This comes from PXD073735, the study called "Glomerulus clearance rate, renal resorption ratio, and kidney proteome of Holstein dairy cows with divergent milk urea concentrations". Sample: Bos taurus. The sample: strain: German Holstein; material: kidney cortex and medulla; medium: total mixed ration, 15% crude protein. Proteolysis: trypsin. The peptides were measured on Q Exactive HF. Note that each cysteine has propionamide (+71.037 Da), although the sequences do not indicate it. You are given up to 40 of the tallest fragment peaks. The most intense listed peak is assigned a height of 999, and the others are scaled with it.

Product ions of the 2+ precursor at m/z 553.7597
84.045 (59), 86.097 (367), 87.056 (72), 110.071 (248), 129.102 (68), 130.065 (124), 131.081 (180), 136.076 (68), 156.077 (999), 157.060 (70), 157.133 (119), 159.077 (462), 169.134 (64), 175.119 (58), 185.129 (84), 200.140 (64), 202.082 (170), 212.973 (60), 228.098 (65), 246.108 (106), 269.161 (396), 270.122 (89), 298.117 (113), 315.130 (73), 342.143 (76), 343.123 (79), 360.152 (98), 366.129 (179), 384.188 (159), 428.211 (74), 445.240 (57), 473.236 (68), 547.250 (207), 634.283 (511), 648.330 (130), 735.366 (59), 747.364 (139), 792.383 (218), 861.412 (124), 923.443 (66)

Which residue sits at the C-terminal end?
It is histidine (H).

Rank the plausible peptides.
TGSNLSYDIH (confidence 99%)

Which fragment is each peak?
m/z 156.077: y1
m/z 634.283: y5
m/z 159.077: b2
m/z 269.161: y2
m/z 86.097: imm. L/I
m/z 110.071: imm. H
m/z 547.250: y4
m/z 131.081: a2
m/z 366.129: internal-SYD
m/z 202.082: internal-SN
m/z 384.188: y3
m/z 747.364: y6
m/z 861.412: y7
m/z 246.108: b3
m/z 360.152: b4
m/z 343.123: b4-17
m/z 342.143: b4-18
m/z 87.056: imm. N
m/z 136.076: imm. Y
m/z 473.236: b5
m/z 228.098: b3-18
m/z 445.240: a5